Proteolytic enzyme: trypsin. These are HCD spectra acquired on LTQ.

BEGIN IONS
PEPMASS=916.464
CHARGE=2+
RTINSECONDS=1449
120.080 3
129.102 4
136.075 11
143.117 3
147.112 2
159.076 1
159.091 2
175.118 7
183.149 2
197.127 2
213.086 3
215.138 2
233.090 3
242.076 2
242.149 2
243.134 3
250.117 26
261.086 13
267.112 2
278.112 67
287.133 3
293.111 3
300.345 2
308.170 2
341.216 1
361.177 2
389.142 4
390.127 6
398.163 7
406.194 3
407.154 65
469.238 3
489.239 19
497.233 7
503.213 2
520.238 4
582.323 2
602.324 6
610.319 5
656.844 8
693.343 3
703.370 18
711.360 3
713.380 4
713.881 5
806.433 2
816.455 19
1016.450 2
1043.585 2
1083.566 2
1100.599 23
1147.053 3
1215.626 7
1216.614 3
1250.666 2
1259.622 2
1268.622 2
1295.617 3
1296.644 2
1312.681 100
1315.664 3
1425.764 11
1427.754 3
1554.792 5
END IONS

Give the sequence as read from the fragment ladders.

At charge 2+, a precursor m/z of 916.464 gives a neutral mass of 1830.913 Da.

The y ions, taken from the C-terminus, build up from water plus a proton (19.018):
y1 175.118: +156.100 = R
y2 361.177: +186.059 = E(+57.02)
y(n) 489.239: +128.062 = a mass that would fit Q, or A + G
y(n) 602.324: +113.085 = L/I
y(n) 703.370: +101.046 = T
y(n) 816.455: +113.085 = L/I
y(n) 1043.585: +227.130 = a mass that would fit A + R, or L/I + N, or Q + V
y(n) 1100.599: +57.014 = G
y(n) 1215.626: +115.027 = D
y(n) 1312.681: +97.055 = P
y(n) 1425.764: +113.083 = L/I
y(n) 1554.792: +129.028 = E
MH+ exceeds the last y ion by 277.13, corresponding to a gap, not read here

Series: b; read from: N-terminus; start: a proton (1.007):
b2 278.112: +277.105 = a mass that would fit N + Y
b3 407.154: +129.042 = E
b4 520.238: +113.084 = L/I

Putting the steps together: [277.105]ELPDG[227.130]LTL[128.062]E(+57.02)R. This is not a full sequence. L stands for leucine or isoleucine, which have the same mass.

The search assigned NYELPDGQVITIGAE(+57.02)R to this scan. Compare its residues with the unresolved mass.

- NY: calculated 277.106, observed 277.105
- QV: calculated 227.127, observed 227.130
- GA: calculated 128.059, observed 128.062
Calculated mass 1830.911 Da; observed 1830.913 Da.

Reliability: strong, 85%
Assigned peaks:
m/z 136.075: Imm-Y
m/z 175.118: y_1
m/z 197.127: int. IT-H2O
m/z 213.086: int. PD
m/z 215.138: int. IT
m/z 242.149: int. IGA
m/z 243.134: int. EL
m/z 250.117: a_2
m/z 261.086: b_2-NH3
m/z 278.112: b_2
m/z 293.111: int. YE
m/z 341.216: int. QVI
m/z 361.177: y_2
m/z 389.142: b_3-H2O
m/z 390.127: b_3-NH3
m/z 398.163: int. PDGQ
m/z 406.194: int. YEL
m/z 407.154: b_3
m/z 489.239: y_4
m/z 497.233: int. PDGQV
m/z 503.213: b_4-NH3
m/z 520.238: b_4
m/z 602.324: y_5
m/z 610.319: int. PDGQVI
m/z 656.844: y_12^2
m/z 703.370: y_6
m/z 713.380: y_13^2
m/z 713.881: y_13^2 iso1
m/z 816.455: y_7
m/z 1043.585: y_9
m/z 1083.566: y_10-NH3
m/z 1100.599: y_10
m/z 1215.626: y_11
m/z 1312.681: y_12
m/z 1425.764: y_13
m/z 1554.792: y_14